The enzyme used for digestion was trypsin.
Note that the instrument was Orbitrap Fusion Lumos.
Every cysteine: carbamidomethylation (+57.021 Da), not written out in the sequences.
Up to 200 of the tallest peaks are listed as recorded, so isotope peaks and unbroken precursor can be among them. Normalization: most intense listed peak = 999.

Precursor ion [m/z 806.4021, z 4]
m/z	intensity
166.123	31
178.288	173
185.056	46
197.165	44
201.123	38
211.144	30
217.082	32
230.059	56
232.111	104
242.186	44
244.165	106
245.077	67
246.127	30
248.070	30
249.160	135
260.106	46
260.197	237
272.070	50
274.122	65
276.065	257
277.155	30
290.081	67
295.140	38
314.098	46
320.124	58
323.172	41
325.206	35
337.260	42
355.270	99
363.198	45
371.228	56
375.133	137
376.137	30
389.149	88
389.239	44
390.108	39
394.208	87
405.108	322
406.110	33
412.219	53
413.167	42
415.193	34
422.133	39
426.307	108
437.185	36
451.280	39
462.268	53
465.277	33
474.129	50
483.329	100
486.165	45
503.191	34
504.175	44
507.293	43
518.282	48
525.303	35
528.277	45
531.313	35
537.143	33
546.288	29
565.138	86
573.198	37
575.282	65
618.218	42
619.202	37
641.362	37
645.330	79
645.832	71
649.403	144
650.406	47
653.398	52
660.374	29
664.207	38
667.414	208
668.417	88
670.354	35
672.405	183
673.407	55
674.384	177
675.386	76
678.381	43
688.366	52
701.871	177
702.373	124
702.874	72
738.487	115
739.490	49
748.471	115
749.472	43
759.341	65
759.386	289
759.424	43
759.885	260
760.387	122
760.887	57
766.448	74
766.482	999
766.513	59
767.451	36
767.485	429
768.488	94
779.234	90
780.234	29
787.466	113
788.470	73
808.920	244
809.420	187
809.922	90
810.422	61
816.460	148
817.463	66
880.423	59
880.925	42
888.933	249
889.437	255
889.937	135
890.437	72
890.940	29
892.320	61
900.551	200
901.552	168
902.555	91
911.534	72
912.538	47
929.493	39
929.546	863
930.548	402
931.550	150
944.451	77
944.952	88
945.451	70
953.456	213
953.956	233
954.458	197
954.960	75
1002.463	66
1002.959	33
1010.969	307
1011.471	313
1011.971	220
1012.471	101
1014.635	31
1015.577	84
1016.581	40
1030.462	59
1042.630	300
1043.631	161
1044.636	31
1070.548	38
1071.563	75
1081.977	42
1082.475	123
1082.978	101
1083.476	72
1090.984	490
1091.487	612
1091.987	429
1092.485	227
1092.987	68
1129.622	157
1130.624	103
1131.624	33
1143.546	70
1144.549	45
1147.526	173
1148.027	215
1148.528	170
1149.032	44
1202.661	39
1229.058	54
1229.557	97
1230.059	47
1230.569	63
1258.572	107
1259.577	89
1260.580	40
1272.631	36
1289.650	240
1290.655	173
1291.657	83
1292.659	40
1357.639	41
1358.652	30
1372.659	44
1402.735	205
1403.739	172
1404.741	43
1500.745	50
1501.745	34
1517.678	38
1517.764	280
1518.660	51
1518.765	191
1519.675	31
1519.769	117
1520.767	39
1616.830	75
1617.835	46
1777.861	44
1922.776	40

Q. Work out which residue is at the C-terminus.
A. Lysine (K)

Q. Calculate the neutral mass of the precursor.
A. From (m/z − 1.00728) × 4 we get 3221.579 Da.

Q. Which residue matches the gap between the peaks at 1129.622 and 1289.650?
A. With a residue mass of 160.031, cysteine (C) with carbamidomethylation matches the gap of 160.028.

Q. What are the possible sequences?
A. KLIAGPSVYICDECVDLCNDIIREEIK, almost certain

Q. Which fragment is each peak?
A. [(766.48, "b8"), (929.55, "b9"), (1091.49, "y17(2+)+i"), (1090.98, "y17(2+)"), (767.49, "b8+i"), (1091.99, "y17(2+)+2i"), (930.55, "b9+i"), (405.11, "int. CDE"), (1011.47, "y16(2+)+i"), (1010.97, "y16(2+)"), (1042.63, "b10"), (759.39, "y12(2+)"), (1517.76, "y12"), (759.89, "y12(2+)+i"), (276.07, "int. CD"), (889.44, "y14(2+)+i"), (888.93, "y14(2+)"), (808.92, "y13(2+)"), (1289.65, "y10"), (260.20, "y2"), (953.96, "y15(2+)+i"), (1092.49, "y17(2+)+3i"), (1011.97, "y16(2+)+2i"), (1148.03, "y18(2+)+i"), (953.46, "y15(2+)"), (667.41, "b7"), (1402.74, "y11"), (900.55, "y7"), (954.46, "y15(2+)+2i"), (1518.77, "y12+i"), (809.42, "y13(2+)+i"), (701.87, "y11(2+)"), (674.38, "y5"), (1290.66, "y10+i"), (1147.53, "y18(2+)"), (1403.74, "y11+i"), (1148.53, "y18(2+)+2i"), (901.55, "a9"), (1043.63, "b10+i"), (1129.62, "y9"), (931.55, "b9+2i"), (649.40, "b7-H2O"), (375.13, "int. CVD"), (889.94, "y14(2+)+2i"), (249.16, "int. YI-CO"), (702.37, "y11(2+)+i"), (1082.48, "y17-NH3(2+)"), (760.39, "y12(2+)+2i"), (1519.77, "y12+2i"), (748.47, "b8-H2O"), (738.49, "a8"), (787.47, "y6"), (426.31, "b4"), (232.11, "int. CV-CO"), (1130.62, "y9+i"), (1012.47, "y16(2+)+3i"), (1082.98, "y17-NH3(2+)+i"), (483.33, "b5"), (355.27, "b3"), (1229.56, "y19(2+)+i"), (768.49, "b8+2i"), (902.56, "a9+i"), (809.92, "y13(2+)+2i"), (668.42, "b7+i"), (944.95, "y15-H2O(2+)+i"), (389.15, "int. ICD"), (565.14, "int. CDEC"), (1015.58, "y8"), (1291.66, "y10+2i"), (645.33, "y10(2+)"), (944.45, "y15-H2O(2+)"), (675.39, "y5+i"), (954.96, "y15(2+)+3i"), (1616.83, "y13"), (788.47, "y6+i"), (1083.48, "y17-NH3(2+)+2i"), (911.53, "b9-H2O"), (702.87, "y11(2+)+2i"), (890.44, "y14(2+)+3i"), (645.83, "y10(2+)+i"), (945.45, "y15-H2O(2+)+2i"), (245.08, "int. DE"), (290.08, "int. EC"), (1002.46, "y16-NH3(2+)"), (274.12, "int. IC"), (1230.57, "y19(2+)+3i"), (810.42, "y13(2+)+3i"), (880.42, "y14-NH3(2+)"), (760.89, "y12(2+)+3i"), (371.23, "y3-H2O"), (1229.06, "y19(2+)"), (1500.75, "y12-NH3"), (272.07, "int. EC-H2O"), (739.49, "a8+i"), (518.28, "y4"), (1230.06, "y19(2+)+2i"), (650.41, "b7-H2O+i"), (912.54, "b9-H2O+i"), (260.11, "int. CV"), (1617.84, "y13+i"), (528.28, "int. IREE"), (1149.03, "y18(2+)+3i"), (389.24, "y3"), (504.18, "int. DECV"), (242.19, "b2"), (749.47, "b8-H2O+i"), (1404.74, "y11+2i"), (1081.98, "y17-H2O(2+)"), (337.26, "b3-H2O"), (880.93, "y14-NH3(2+)+i"), (1016.58, "y8+i"), (1292.66, "y10+3i"), (1520.77, "y12+3i"), (1202.66, "b11"), (390.11, "int. CND"), (437.19, "int. YIC"), (1272.63, "y10-NH3"), (325.21, "b7-H2O(2+)"), (503.19, "int. DLCN"), (1501.75, "y12-NH3+i"), (415.19, "int. REE"), (1002.96, "y16-NH3(2+)+i"), (465.28, "b9(2+)"), (1131.62, "y9+2i"), (406.11, "int. CDE+i"), (217.08, "int. DE-CO"), (1044.64, "b10+2i"), (1014.64, "a10"), (277.16, "int. YI"), (248.07, "int. CD-CO"), (376.14, "int. CVD+i"), (246.13, "int. IC-CO")]

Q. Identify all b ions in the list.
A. b2, b3, b4, b5, b7, b8, b9, b10 and b11.

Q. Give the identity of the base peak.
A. The signal at m/z 766.482 is annotated b8: the first 8 residues (KLIAGPSV), charge 1+.